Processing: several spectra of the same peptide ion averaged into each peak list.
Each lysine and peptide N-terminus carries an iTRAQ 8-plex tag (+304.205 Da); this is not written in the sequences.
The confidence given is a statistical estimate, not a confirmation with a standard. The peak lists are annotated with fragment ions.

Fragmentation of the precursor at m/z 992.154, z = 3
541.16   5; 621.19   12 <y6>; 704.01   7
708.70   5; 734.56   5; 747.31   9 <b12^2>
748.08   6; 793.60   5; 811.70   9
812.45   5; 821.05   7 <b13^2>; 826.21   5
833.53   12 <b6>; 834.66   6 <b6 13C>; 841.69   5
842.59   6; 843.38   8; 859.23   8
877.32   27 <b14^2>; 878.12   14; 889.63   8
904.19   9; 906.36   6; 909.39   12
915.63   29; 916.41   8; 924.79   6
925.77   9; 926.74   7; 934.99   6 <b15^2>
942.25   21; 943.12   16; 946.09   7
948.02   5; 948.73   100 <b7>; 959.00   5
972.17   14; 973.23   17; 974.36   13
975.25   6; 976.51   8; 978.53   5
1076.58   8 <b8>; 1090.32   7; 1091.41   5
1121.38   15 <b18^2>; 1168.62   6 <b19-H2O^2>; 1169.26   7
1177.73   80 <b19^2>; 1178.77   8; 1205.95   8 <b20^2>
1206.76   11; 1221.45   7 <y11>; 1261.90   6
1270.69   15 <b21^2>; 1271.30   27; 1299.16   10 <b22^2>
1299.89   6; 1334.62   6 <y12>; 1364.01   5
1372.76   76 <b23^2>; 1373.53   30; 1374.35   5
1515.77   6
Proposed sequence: VVSGSVDQSDQSFLDDEQIGEGFVL
ID confidence: 90%
Modified residues: only the fixed ones; Formula: C122[13C]7H200N31[15N]O48; Theoretical neutral mass: 2973.4398 Da; Protein match: Ferredoxin-2, chloroplastic (FD2, P16972); Residues: 103-127; Species: Arabidopsis thaliana

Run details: In terms of species, the sample is from Arabidopsis thaliana. The fragments were produced by CID. Fragments were measured at unit resolution, so match them within 0.5 m/z.